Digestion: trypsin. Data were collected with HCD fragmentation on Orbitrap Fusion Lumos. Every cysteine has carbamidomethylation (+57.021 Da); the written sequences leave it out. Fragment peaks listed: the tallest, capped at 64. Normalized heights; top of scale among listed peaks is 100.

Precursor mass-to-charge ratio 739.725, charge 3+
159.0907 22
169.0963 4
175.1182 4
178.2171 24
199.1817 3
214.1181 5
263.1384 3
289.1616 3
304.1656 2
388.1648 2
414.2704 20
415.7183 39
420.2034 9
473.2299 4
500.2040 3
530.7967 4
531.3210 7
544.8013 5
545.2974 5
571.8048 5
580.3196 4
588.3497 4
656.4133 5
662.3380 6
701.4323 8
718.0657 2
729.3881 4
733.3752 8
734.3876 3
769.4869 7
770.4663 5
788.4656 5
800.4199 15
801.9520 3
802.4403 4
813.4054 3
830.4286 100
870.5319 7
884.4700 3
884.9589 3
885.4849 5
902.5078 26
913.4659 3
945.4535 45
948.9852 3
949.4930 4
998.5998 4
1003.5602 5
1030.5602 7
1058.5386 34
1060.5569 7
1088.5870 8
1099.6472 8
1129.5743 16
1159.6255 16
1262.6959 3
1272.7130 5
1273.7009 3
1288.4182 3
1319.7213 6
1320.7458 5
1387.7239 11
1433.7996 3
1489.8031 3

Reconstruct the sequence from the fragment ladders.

The precursor m/z of 739.725 at charge 3+ translates to a neutral mass of 2216.153 Da.

y series, reading in from the C-terminus, initial value water plus a proton (19.018):
y1 175.1182: +156.1004 = R
y2 289.1616: +114.0434 = N
y3 420.2034: +131.0418 = M
y 662.3380: +242.1346 = a gap that may be E + L/I, or K + N (this step gives no order)
y 733.3752: +71.0372 = A
y 830.4286: +97.0534 = P
y 945.4535: +115.0249 = D
y 1058.5386: +113.0851 = L/I
y 1129.5743: +71.0357 = A
MH+ minus the last y ion: 1087.59 = a gap, left open

b series, read from the N-terminus, beginning at a proton (1.007):
b 588.3497: +587.3424 = a gap, left open
b 701.4323: +113.0826 = L/I
b 788.4656: +87.0333 = S
b 902.5078: +114.0422 = N
b 1088.5870: +186.0792 = W
b 1159.6255: +71.0385 = A
b 1272.7130: +113.0875 = L/I
b 1387.7239: +115.0109 = D

Sequence with mass gaps: [gap 587.3424]LSNWALDPA[gap 242.1346]MNR. Mass does not tell L from I, so L stands for either.

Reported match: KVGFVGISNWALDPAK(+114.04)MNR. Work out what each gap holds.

KVGFVG weighs 587.343, for the gap of 587.3424.
K(+114.04) weighs 242.138, for the gap of 242.1346.
Total: 2216.152 Da calculated, 2216.153 Da from the precursor.

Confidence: 0.99
Interpreted peaks: 159.0907 (imm W) | 169.0963 (int PA) | 175.1182 (y1) | 289.1616 (y2) | 304.1656 (int VGF) | 415.7183 (y6++) | 420.2034 (y3) | 473.2299 (y7++) | 544.8013 (b10++) | 571.8048 (b11-NH3++) | 580.3196 (b11++) | 588.3497 (b6) | 662.3380 (y4) | 701.4323 (b7) | 733.3752 (y5) | 734.3876 (b14-NH3++) | 788.4656 (b8) | 813.4054 (y6-NH3) | 830.4286 (y6) | 885.4849 (b9-NH3) | 902.5078 (b9) | 945.4535 (y7) | 1058.5386 (y8) | 1088.5870 (b10) | 1129.5743 (y9) | 1159.6255 (b11) | 1272.7130 (b12) | 1387.7239 (b13)